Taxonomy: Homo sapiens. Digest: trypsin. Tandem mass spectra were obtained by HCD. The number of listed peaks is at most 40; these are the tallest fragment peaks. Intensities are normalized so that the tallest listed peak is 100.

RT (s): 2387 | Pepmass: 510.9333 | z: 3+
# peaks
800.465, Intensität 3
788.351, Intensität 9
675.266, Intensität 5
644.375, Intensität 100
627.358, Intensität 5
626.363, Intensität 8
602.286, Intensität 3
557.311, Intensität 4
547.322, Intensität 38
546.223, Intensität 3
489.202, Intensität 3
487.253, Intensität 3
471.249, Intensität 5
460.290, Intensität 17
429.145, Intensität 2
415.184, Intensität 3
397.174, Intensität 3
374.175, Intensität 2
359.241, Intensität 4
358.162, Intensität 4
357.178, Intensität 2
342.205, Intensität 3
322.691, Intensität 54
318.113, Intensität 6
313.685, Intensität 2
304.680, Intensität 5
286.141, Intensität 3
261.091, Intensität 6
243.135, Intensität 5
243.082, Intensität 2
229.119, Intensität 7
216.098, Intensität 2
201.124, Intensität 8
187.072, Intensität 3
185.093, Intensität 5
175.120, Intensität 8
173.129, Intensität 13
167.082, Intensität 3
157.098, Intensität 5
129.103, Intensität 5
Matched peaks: [(175.12, "y1 +R"), (359.24, "y3 +AI"), (460.29, "y4 +T"), (547.32, "y5 +S"), (644.38, "y6 +P"), (322.69, "y6(2+)"), (800.47, "y8 +GV"), (229.12, "b2 +LD"), (342.21, "b3 +L"), (471.25, "b4 +E"), (602.29, "b5 +M"), (788.35, "b7 +EG"), (626.36, "y6-18"), (313.69, "y6-18(2+)"), (201.12, "a2"), (129.10, "GV-28 internal"), (157.10, "GV internal"), (167.08, "PS-18 internal"), (185.09, "PS internal"), (187.07, "EG internal"), (243.08, "EM-18 internal"), (243.14, "LE internal"), (261.09, "EM internal"), (286.14, "EGV internal"), (318.11, "MEG internal"), (357.18, "PSTA internal"), (358.16, "DLE internal"), (374.18, "LEM internal"), (489.20, "DLEM internal")]
Best candidate: LDLEMEGVPSTAIR, 0.99
Modified residues: none; Formula: C65H111N17O23S; Theoretical neutral mass: 1529.7759 Da; Organism: Homo sapiens